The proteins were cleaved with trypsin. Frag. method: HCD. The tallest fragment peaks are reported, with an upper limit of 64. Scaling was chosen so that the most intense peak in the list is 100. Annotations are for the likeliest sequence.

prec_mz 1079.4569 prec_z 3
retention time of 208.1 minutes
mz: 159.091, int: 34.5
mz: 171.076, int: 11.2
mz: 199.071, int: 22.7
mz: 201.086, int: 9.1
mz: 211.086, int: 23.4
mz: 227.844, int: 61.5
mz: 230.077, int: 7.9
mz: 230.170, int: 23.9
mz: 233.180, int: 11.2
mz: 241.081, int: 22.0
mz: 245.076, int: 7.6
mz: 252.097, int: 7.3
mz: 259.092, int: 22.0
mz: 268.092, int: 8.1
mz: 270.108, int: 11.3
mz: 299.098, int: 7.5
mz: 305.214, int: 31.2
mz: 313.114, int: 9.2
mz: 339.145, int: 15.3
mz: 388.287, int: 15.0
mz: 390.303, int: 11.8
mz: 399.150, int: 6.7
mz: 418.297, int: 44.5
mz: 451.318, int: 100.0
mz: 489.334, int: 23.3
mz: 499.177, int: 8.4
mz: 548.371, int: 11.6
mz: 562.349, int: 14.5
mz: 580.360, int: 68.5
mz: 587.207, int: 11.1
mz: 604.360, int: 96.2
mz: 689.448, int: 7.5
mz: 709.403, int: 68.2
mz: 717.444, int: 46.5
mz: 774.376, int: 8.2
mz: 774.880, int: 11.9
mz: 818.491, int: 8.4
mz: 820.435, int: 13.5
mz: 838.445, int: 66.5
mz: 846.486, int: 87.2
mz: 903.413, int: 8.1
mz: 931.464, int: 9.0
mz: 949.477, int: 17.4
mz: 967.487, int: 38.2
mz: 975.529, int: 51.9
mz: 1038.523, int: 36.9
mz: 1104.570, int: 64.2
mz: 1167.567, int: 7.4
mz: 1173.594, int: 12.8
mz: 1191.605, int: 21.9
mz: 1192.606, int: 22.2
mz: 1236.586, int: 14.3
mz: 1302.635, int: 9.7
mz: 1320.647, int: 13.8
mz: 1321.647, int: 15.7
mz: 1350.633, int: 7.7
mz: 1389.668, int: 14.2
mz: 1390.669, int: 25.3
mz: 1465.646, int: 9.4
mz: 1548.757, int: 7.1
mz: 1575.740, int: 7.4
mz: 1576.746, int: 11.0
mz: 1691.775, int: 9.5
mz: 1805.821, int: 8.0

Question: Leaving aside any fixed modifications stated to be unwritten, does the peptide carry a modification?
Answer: Yes. Present: a TMTpro tag on the N-terminus, phosphorylation on S10, phosphorylation on S14 and a TMTpro tag on K21.

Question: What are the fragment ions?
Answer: y1 = 451.318; y2 = 580.360; y3 = 709.403; y4 = 838.445; y5 = 967.487; y6 = 1038.523; y7 = 1167.567; b1 = 418.297; b2 = 489.334; b3 = 604.360; b4 = 717.444; b5 = 846.486; b6 = 975.529; b7 = 1104.570; b8 = 1191.605; b9 = 1320.647; y2-18 = 562.349; y4-18 = 820.435; y5-18 = 949.477; y8-98 = 1236.586; y9-98 = 1350.633; y10-98 = 1465.646; b8-18 = 1173.594; b9-18 = 1302.635; b10-98 = 1389.668; b11-98 = 1575.740; a1 = 390.303; a4 = 689.448; a5 = 818.491; internal EA = 201.086; internal DN = 230.077; internal EE-18 = 241.081; internal EE = 259.092; W immonium = 159.091; tag ion = 305.214; b8+i = 1192.606; b9+i = 1321.647; b11-98+i = 1576.746

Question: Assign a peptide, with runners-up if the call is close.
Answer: (tmtpro)-LADLEEESES(ph)WDNS(ph)EAEEEEK(tmtpro)
Est. probability: 0.99

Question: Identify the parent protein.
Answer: Folliculin (FLCN, Q8NFG4), residues 289 to 309.

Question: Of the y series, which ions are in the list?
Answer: y1, y2, y3, y4, y5, y6 and y7.

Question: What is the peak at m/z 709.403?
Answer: Ion: y3. m/z: 709.403. Corresponds to the last 3 residues (EEK), charge 1+.

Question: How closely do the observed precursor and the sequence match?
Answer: Error -0.5 ppm vs. calculated m/z 1079.4574.